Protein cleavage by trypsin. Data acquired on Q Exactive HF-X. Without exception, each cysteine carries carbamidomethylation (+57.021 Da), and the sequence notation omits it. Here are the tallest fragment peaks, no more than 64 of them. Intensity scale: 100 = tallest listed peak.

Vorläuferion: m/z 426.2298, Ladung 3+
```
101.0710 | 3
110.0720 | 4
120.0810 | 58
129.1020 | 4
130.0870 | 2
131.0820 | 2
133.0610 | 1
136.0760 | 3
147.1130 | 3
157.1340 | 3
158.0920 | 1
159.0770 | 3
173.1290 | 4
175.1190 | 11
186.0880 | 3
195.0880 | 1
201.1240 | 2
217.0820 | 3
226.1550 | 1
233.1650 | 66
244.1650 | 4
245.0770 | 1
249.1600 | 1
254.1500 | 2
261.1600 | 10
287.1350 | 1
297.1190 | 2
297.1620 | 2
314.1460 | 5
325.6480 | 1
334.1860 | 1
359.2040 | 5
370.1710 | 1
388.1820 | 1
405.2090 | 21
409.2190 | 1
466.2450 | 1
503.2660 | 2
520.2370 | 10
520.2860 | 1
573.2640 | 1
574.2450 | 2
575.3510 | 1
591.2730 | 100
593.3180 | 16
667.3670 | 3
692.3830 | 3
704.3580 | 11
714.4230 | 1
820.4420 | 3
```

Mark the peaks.
101.0710 (imm. Q); 110.0720 (imm. H); 131.0820 (a2); 158.0920 (y1-NH3); 159.0770 (b2); 175.1190 (y1); 244.1650 (a3); 254.1500 (b3-H2O); 297.1620 (y5++); 359.2040 (y3); 466.2450 (y8-NH3++); 503.2660 (y9++); 593.3180 (y5); 692.3830 (y6); 820.4420 (y7)

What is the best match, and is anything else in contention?
ASLGQQVPHPSR (0.99)

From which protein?
Uncharacterized oxidoreductase Rv1144 (Rv1144, P9WGQ7, Mycobacterium tuberculosis), residues 203 to 214.